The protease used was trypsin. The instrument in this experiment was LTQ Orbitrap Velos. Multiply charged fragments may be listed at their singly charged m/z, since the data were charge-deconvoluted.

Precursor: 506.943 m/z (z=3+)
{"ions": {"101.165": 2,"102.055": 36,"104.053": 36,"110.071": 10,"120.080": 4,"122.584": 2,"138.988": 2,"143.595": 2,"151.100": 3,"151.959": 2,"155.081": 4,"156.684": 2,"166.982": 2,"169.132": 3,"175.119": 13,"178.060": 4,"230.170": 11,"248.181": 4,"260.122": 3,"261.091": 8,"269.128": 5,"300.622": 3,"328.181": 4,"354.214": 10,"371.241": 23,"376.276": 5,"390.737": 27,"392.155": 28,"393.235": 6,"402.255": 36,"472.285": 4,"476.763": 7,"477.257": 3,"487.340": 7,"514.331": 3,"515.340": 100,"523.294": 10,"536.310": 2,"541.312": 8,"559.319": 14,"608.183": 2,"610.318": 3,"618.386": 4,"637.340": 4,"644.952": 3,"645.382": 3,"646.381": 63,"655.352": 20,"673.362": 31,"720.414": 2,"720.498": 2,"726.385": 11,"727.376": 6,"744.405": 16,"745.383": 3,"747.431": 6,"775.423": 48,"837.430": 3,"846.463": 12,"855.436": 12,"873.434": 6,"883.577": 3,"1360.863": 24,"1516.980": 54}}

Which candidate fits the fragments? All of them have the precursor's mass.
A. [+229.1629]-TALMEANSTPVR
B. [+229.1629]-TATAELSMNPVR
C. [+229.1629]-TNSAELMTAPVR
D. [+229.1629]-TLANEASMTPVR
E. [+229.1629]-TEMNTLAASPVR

Answer: A
A count of matched b and y ions gives 12 for A, 3 for B, 2 for C, 4 for D and 2 for E.

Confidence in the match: 99%
Fragment assignments:
- 175.12: y1
- 371.24: y3
- 472.29: y4
- 559.32: y5
- 673.36: y6
- 744.41: y7
- 873.43: y8
- 402.26: b2
- 515.34: b3
- 646.38: b4
- 775.42: b5
- 846.46: b6
- 354.21: y3-NH3
- 541.31: y5-H2O
- 655.35: y6-H2O
- 328.18: y6-H2O^2
- 726.39: y7-H2O
- 727.38: y7-NH3
- 855.44: y8-H2O
- 487.34: a3
- 618.39: a4
- 747.43: a5
- 261.09: internal ME
- 102.06: imm E
- 104.05: imm M
- 230.17: cleaved tag